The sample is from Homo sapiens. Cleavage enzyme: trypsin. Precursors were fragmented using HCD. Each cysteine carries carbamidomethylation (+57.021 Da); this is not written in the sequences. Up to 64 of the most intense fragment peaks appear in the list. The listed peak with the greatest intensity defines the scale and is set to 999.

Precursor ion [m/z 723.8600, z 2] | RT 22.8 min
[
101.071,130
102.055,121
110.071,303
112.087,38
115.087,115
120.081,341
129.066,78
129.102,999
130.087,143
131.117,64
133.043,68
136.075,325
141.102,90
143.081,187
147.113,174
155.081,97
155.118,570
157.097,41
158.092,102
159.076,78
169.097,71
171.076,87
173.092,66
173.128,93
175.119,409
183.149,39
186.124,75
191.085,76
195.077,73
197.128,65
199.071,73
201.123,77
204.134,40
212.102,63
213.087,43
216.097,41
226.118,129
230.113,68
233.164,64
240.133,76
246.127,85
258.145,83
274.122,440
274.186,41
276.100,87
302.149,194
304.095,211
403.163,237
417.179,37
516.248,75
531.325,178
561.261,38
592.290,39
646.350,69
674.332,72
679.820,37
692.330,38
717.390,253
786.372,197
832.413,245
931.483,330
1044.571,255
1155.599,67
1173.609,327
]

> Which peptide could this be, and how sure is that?
[Carbamyl]-VMEIVDADEKVR
Confidence: 90%
Other possibilities: nothing close

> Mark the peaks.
{"y1": 175.119, "y2": 274.186, "y4": 531.325, "y5": 646.350, "y6": 717.390, "y7": 832.413, "y8": 931.483, "y9": 1044.571, "y10": 1173.609, "b1": 143.081, "b2": 274.122, "b3": 403.163, "b4": 516.248, "y1-17": 158.092, "y10-18": 1155.599, "a1": 115.087, "a2": 246.127, "imm(E)": 102.055, "imm(R-17)": 112.087}

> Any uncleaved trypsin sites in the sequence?
Number missed: 1, directly after K10.

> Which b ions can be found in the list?
b1, b2, b3 and b4.